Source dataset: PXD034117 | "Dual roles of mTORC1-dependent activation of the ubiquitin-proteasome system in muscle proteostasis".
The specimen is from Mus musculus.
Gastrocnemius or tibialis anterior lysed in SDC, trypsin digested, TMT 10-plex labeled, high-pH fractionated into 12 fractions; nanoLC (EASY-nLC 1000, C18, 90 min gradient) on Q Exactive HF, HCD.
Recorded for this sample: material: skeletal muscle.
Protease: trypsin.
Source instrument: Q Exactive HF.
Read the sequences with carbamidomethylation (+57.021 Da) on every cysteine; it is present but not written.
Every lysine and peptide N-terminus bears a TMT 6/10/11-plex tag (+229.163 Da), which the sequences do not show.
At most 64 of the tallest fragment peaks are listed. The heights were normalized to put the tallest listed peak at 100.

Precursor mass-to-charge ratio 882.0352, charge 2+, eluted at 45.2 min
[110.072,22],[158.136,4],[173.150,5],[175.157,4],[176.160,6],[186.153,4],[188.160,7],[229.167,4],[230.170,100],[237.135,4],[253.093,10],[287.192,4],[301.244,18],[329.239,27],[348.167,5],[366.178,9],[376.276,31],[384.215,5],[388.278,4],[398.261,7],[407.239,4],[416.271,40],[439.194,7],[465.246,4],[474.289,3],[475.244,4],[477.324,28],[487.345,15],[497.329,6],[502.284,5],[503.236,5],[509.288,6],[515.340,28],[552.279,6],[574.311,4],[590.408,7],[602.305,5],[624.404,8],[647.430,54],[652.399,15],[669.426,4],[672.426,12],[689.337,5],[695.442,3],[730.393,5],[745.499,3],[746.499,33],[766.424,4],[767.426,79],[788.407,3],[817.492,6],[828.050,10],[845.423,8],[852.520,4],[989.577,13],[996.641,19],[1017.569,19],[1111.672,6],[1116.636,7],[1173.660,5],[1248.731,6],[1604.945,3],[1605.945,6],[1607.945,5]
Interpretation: VSVHDLHVGITK (99%)
Modified residues: only the fixed ones; Monoisotopic mass: 1762.0507 Da; Precursor error: +2.9 ppm; Share of listed intensity explained: 80%; Bond coverage: 10 of 11; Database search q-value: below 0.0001; From protein: Obscurin (Obscn, A2AAJ9); Species: Mus musculus
Peaks accounted for: 230.170 cleaved tag, 767.426 b5, 647.430 y4, 416.271 b2, 746.499 y5, 376.276 y1, 515.340 b3, 477.324 y2, 329.239 b1, 110.072 immonium H, 1017.569 b7, 996.641 y7, 301.244 a1, 487.345 a3, 652.399 b4, 989.577 a7, 253.093 int HD, 366.178 int HDL, 624.404 a4, 1116.636 b8, 439.194 int SVHD, 398.261 b2-18, 590.408 y3, 497.329 b3-18, 1111.672 y8, 1248.731 y9, 509.288 b7^2+, 1173.660 b9, 503.236 int HDLH, 237.135 int VH, 465.246 int VHDL, 407.239 int LHVG, 388.278 a2